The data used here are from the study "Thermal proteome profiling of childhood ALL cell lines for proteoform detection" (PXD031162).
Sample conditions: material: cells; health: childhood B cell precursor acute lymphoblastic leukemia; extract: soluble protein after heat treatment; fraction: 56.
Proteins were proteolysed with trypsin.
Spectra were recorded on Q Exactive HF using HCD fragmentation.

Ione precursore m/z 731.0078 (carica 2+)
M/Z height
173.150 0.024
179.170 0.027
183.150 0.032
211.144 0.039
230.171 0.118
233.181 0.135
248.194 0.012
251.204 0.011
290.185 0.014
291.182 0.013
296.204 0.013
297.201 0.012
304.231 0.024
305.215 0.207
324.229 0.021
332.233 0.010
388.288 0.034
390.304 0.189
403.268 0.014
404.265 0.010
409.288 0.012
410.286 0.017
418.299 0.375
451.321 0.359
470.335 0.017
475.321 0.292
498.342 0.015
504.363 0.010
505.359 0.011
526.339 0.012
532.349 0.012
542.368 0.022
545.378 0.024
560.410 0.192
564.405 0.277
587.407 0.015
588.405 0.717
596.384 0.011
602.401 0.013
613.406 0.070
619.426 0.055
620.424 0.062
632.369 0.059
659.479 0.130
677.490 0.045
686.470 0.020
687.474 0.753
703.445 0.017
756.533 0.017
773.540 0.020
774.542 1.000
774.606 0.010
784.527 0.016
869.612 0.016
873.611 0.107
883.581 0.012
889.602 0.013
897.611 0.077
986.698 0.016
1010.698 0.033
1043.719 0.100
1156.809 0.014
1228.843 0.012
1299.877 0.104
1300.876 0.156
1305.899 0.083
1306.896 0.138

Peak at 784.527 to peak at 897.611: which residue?
That is a gap of 113.084, so it matches leucine or isoleucine (L/I) (residue mass 113.084).

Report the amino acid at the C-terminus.
Lysine, i.e. K.

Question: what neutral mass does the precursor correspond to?
From (m/z − 1.00728) × 2 we get 1460.001 Da.

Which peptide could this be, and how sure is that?
[TMTpro]-IGLVPILK[TMTpro]
Confidence: 99%

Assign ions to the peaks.
ion	m/z
internal PI-28	183.150
internal PI	211.144
intact tag	305.215
internal PIL	324.229
a1	390.304
b1	418.299
y1	451.321
b2	475.321
a3	560.410
y2	564.405
b3	588.405
y3-18	659.479
y3	677.490
b4	687.474
y4-18	756.533
y4	774.542
b5	784.527
a6	869.612
y5	873.611
b6	897.611
y6	986.698
b7	1010.698
y7	1043.719

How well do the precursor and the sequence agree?
The m/z calculates to 731.0066, so the error is +1.6 ppm.

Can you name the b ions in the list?
b1, b2, b3, b4, b5, b6 and b7.

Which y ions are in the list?
y1, y2, y3, y4, y5, y6 and y7.

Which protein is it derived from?
Small ribosomal subunit protein uS7m (MRPS7, Q9Y2R9), residues 156 to 163.